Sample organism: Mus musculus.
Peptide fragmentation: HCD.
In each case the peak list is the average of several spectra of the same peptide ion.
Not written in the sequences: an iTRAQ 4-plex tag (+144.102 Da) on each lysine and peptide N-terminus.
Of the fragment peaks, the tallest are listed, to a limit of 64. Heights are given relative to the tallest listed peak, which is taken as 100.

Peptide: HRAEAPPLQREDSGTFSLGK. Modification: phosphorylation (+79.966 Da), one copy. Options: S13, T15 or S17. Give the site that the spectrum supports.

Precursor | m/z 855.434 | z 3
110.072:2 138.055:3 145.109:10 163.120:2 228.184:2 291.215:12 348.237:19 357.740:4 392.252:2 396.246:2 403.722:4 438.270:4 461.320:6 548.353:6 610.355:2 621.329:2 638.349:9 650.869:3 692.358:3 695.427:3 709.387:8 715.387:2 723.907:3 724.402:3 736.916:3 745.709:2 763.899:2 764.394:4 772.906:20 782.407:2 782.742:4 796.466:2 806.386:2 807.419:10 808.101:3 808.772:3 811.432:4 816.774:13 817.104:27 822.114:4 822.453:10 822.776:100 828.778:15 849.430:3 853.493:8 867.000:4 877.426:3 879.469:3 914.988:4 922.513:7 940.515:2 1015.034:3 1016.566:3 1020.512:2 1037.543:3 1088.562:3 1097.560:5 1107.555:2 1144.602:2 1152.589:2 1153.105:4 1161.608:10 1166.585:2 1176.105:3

The ions y6 at 796.466 and y7 at 853.493 fit S13 and not T15. The assignment to S13 agrees with y4 at 548.353, y5 at 695.427 and y7 at 853.493, while the assignment to S17 does not. site: S13 | peptide: HRAEAPPLQREDS[+79.9663]GTFSLGK.

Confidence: secure, 99%
Fragment annotation:
y1	291.215
y2	348.237
y3	461.320
y4	548.353
y5	695.427
y6	796.466
y7	853.493
b2	438.270
b4	638.349
b5	709.387
b6++	403.722
b8	1016.566
b10++	650.869
b11++	715.387
b12++	772.906
y8-H3PO4	922.513
y9-H3PO4	1037.543
y10-H3PO4	1166.585
y13-H3PO4++	782.407
y15-H3PO4++	879.469
y16-H3PO4++	914.988
y18-H3PO4++	1015.034
b4-NH3	621.329
b5-NH3	692.358
b12-H2O++	763.899
b12-NH3++	764.394
b13-H3PO4++	807.419
b19-H3PO4++	1088.562
a4	610.355
precursor-H3PO4+++	822.776
precursor-H2O+++	849.430
H immonium	110.072
tag ion	145.109